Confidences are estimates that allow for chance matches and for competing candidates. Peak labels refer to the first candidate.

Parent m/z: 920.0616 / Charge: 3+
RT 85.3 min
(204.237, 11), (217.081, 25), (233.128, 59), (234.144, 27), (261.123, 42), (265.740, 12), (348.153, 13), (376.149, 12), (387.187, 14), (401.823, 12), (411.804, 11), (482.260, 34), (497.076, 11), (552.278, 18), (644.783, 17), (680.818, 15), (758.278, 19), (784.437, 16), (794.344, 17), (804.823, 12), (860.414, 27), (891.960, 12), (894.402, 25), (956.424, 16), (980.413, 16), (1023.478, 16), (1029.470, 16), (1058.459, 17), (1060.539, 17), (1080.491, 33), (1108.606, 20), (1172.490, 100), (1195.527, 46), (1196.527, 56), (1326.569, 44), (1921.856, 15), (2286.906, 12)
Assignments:
- b2, 217.081
- int(PY-CO), 233.128
- y2, 234.144
- int(PY), 261.123
- int(YDP), 376.149
- y4, 482.260
- b5, 552.278
- y7, 860.414
- b10, 894.402
- y8, 1023.478
- y9, 1080.491
- b12, 1172.490
- y10, 1195.527
- y10 M+1, 1196.527
- y11, 1326.569
Best hit: SEVVHGGGNGYDPYMDGYNTYTFSK
Reliability: 0.90
Modified residues: none
Chemical formula: C122H168N30O42S
Theoretical neutral mass: 2757.1653 Da
Error: -0.8 ppm
Matched intensity: 64%
Bond coverage: 11 of 24
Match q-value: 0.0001
Protein: Desmoplakin b (LOC115591463, A0A671W225)
Protein positions: 33-57
Taxon: Sparus aurata
Precursor neutral mass: 2757.163 Da

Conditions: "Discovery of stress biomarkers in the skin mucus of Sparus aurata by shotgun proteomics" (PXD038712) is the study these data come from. Species: Sparus aurata. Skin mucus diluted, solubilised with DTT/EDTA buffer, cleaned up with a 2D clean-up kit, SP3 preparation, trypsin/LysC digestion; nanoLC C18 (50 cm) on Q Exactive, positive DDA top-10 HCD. Sample details: material: skin mucus; treatment: hypoxia. Proteins were subjected to digestion with trypsin. MS used: Q Exactive.